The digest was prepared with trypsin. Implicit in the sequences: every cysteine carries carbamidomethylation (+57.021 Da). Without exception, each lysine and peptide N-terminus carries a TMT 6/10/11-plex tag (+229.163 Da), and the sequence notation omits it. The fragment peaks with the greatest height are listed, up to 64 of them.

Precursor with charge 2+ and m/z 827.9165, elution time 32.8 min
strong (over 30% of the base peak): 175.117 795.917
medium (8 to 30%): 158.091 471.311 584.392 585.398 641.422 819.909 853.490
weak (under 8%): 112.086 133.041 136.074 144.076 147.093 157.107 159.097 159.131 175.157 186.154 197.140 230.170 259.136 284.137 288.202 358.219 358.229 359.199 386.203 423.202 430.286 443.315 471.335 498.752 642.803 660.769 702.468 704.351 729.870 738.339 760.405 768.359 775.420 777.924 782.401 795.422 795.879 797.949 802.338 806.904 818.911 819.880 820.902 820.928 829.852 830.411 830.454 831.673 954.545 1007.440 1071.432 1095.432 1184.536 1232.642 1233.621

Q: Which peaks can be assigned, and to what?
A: 175.12 is y1 | 423.20 is y3 | 802.34 is y6 | 1071.43 is y9 | 1184.54 is y10 | 358.23 is b1 | 471.31 is b2 | 584.39 is b3 | 641.42 is b4 | 853.49 is b6 | 954.55 is b7 | 1232.64 is b9 | 157.11 is y1-H2O | 158.09 is y1-NH3 | 259.14 is y2-NH3 | 738.34 is y6-CH4SO | 1007.44 is y9-CH4SO | 443.32 is a2 | 795.92 is parent-CH4SO++ | 818.91 is parent-H2O++ | 112.09 is R-NH3 immonium | 136.07 is Y immonium | 230.17 is intact tag

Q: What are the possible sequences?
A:
1. QLLGPDTYDM[+15.9949]TR: 99%

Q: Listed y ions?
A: y1, y3, y6, y9 and y10.